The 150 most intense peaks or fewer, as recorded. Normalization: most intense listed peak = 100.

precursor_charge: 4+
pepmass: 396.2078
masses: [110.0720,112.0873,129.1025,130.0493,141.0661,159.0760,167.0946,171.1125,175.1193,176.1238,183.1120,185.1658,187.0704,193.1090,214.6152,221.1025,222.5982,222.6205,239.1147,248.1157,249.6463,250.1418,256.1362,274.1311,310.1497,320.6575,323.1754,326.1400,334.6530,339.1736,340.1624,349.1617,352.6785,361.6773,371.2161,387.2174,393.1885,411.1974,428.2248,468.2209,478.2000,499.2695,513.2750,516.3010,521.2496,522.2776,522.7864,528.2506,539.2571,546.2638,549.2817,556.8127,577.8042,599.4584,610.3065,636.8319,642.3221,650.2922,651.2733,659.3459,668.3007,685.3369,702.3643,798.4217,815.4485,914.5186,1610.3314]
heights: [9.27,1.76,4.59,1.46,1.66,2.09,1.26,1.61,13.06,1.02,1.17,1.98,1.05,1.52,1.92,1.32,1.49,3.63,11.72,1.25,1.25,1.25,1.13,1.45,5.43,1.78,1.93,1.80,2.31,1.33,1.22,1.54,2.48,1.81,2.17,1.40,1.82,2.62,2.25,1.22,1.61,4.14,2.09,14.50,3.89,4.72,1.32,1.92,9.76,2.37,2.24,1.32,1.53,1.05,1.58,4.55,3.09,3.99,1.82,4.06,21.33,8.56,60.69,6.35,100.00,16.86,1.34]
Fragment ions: 175.12 (y1), 516.30 (y4), 323.18 (y5(2+)), 702.36 (y6), 815.45 (y7), 914.52 (y8), 522.28 (y9(2+)), 636.83 (y11(2+)), 310.15 (b3), 411.20 (b4), 539.26 (b5), 668.30 (b6), 334.65 (b6(2+)), 371.22 (y3-NH3), 499.27 (y4-NH3), 250.14 (y4-NH3(2+)), 685.34 (y6-NH3), 798.42 (y7-NH3), 513.28 (y9-H2O(2+)), 577.80 (y10-NH3(2+)), 393.19 (b4-H2O), 521.25 (b5-H2O), 650.29 (b6-H2O), 651.27 (b6-NH3), 326.14 (b6-NH3(2+)), 159.08 (internal GE-CO), 171.11 (internal LG), 187.07 (internal GE), 221.10 (internal TH-H2O), 239.11 (internal TH), 340.16 (internal THT), 468.22 (internal THTQ), 110.07 (imm(H)), 112.09 (imm(R-NH3)), 176.12 (y1 isotope)
Best match: ATHTQEVLGEQGRR [almost certain]
Modifications: none
Monoisotopic mass: 1580.8019 Da
Precursor error: +0.1 ppm
Matched intensity: 85%
Backbone bonds with an ion: 9 of 13
Protein match: 40S ribosomal protein S3 (BJF96_g4548, A0A2J8CNG2)
Residues: 55-68
Protein's organism: Verticillium dahliae
Stretches of unproven order: A1-H3, Q11-R13

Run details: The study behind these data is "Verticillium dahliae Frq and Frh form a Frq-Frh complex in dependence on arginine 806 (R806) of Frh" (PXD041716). Source species: Verticillium dahliae JR2. The study tests whether the clock proteins Frq and Frh of the plant pathogenic fungus Verticillium dahliae form a complex, and whether this depends on arginine 806 of Frh. GFP pull-downs from strains expressing Frh-GFP or Frh(R806H)-GFP were compared with a wild-type control carrying free GFP, in three biological replicates. Enzyme used for proteolysis: trypsin. Instrument: Q Exactive HF. Note that fragments of known charge are reported as if singly charged.